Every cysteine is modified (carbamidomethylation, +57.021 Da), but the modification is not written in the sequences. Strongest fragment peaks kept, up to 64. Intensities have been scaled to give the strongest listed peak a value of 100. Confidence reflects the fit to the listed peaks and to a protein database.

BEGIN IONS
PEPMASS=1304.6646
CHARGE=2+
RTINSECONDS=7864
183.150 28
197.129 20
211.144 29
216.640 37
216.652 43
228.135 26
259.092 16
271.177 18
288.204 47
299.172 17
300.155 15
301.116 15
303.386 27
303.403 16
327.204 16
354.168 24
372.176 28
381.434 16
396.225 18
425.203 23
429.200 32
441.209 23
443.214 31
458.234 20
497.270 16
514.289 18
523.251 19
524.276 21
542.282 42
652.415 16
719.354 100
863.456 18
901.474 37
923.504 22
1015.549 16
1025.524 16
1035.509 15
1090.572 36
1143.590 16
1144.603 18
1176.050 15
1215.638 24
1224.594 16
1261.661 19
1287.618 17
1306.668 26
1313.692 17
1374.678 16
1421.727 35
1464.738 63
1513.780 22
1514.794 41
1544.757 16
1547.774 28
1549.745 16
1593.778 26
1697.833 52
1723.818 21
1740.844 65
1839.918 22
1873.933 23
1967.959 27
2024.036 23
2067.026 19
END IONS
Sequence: EEIAVVQVFEGTSELNTSETK[Carbamyl]VR
Confidence: 80%
Precursor neutral mass: 2607.315 Da
Fragment matches: 863.456 -> y7, 1090.572 -> y9, 1306.668 -> y11, 1464.738 -> y13, 1593.778 -> y14, 1740.844 -> y15, 1839.918 -> y16, 1967.959 -> y17, 2067.026 -> y18, 259.092 -> b2, 372.176 -> b3, 443.214 -> b4, 542.282 -> b5, 1015.549 -> b9, 1144.603 -> b10, 1723.818 -> y15-NH3, 1025.524 -> y18-NH3^2+, 354.168 -> b3-H2O, 425.203 -> b4-H2O, 524.276 -> b5-H2O, 514.289 -> a5, 327.204 -> int. VVQ

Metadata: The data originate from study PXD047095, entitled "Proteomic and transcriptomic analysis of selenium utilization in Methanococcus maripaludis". Biological source: Methanococcus maripaludis. Recorded for this sample: strain: JJ (DSM 2067); genome: CP026606; material: cells; medium: McSe medium. Digested with trypsin. Precursors were fragmented using HCD; instrument: Q Exactive.